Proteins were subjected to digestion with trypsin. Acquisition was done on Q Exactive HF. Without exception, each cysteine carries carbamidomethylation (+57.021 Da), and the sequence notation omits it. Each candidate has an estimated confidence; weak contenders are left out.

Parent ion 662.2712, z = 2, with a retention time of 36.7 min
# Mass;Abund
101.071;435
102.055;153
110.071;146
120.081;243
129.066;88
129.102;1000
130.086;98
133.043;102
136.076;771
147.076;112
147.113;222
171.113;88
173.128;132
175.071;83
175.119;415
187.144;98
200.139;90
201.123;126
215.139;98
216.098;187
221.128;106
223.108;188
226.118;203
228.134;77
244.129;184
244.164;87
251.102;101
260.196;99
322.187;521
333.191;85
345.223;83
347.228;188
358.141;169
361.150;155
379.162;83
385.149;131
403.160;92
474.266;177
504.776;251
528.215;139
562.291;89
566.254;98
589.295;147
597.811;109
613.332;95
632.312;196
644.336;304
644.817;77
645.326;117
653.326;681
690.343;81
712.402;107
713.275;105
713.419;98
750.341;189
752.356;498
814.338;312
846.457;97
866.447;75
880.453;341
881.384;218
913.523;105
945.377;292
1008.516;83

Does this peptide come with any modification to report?
Yes, report oxidation on M6.

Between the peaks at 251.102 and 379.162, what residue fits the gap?
Observed difference: 128.060. Matching residue: glutamine (Q). Residue mass: 128.059.

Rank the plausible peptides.
YSQMTM(ox)EDFR
Assignment confidence: firm, 98%
Runners-up: n/a

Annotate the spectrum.
Y immonium 136.08, y2 322.19, Q immonium 101.07, y1 175.12, y6 814.34, y7 945.38, F immonium 120.08, y7-64 881.38, y6-64 750.34, a2 223.11, b3-18 361.15, E immonium 102.06, y8-18(2+) 528.22, b2 251.10, y4 566.25, b3 379.16